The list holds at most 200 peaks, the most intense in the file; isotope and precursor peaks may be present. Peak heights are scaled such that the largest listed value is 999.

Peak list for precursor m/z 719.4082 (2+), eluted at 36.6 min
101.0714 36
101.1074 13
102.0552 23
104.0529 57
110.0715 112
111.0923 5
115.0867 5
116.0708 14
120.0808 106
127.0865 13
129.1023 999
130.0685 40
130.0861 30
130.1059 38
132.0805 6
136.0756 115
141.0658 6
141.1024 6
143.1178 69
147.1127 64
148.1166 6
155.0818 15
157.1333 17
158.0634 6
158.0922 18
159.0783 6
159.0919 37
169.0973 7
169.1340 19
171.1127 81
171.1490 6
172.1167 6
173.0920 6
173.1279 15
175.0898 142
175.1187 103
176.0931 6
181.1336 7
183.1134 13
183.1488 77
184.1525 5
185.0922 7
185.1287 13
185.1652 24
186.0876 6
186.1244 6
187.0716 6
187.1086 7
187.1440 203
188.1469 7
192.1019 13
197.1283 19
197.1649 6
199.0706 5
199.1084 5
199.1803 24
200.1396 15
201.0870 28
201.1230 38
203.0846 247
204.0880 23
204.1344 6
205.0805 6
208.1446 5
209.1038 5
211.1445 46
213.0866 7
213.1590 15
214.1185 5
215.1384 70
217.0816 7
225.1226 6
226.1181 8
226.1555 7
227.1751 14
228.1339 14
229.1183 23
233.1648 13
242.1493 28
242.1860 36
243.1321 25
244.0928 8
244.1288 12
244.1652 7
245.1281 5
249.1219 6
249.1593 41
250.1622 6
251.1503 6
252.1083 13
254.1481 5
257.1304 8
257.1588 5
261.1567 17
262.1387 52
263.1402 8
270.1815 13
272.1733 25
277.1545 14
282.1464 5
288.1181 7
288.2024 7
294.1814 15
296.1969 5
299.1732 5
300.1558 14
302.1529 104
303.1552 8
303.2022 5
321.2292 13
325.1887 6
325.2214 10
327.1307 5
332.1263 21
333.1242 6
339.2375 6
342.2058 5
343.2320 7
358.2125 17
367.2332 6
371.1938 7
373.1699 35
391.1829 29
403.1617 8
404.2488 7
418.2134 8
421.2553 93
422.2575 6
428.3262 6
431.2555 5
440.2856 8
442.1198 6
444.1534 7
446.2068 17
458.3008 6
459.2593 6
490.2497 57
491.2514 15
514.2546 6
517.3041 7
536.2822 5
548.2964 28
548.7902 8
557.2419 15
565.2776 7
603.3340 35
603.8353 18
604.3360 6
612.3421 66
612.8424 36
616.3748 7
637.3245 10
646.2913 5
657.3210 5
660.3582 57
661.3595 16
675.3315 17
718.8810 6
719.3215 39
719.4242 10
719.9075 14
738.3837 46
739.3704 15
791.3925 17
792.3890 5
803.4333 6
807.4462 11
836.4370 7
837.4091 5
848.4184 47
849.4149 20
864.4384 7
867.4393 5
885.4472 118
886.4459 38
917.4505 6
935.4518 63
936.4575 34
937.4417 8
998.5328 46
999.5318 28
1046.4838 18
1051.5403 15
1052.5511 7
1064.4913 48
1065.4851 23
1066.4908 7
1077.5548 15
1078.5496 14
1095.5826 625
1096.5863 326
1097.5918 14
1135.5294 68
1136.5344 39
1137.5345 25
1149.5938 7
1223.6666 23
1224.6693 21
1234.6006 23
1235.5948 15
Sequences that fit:
1) TLKPIFTTDFVR - low
2) TLKPLFTTDFVR - low
The sequence fits with Ile and with Leu.
Neutral mass: 1436.802 Da
Assignments (top candidate): y9 = 1095.5826 | y9 iso1 = 1096.5863 | a2 = 187.1440 | y7 = 885.4472 | F immonium = 120.0808 | y1 = 175.1187 | y3 = 421.2553 | b2 = 215.1384 | y10++ = 612.3421 | y6 = 738.3837 | y8 = 998.5328 | y7 iso1 = 886.4459 | y10++ iso1 = 612.8424 | y10-H2O++ = 603.3340 | y9++ = 548.2964 | y8 iso1 = 999.5318 | y10 = 1223.6666 | y10 iso1 = 1224.6693 | b2-H2O = 197.1283 | y1-NH3 = 158.0922 | y10-H2O++ iso1 = 603.8353 | int(PIFTTD) = 675.3315 | int(PIF) = 358.2125 | y9 iso2 = 1097.5918 | K immonium = 101.1074 | y5 = 637.3245 | b3-H2O = 325.2214 | b4 = 440.2856 | a2 iso1 = 188.1469 | b3 = 343.2320 | int(LKP) = 339.2375 | int(PIFT) = 459.2593 | y3 iso1 = 422.2575 | y10-H2O++ iso2 = 604.3360 | b6-NH3++ = 342.2058 | y4 = 536.2822 | y7-H2O = 867.4393 | y2-NH3 = 257.1588
Another precursor seems to contribute: MAVAESGMGIVEDK [z=2] - y1 = 147.1127 | b2 = 203.0846 | y2 = 262.1387 | b3 = 302.1529 | y3 = 391.1829 | y4 = 490.2497 | y6 = 660.3582 | y7 = 791.3925 | y8 = 848.4184 | y9 = 935.4518 | y10 = 1064.4913 | y11 = 1135.5294 | y12 = 1234.6006

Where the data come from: Cleaved with trypsin. Instrument = Q Exactive.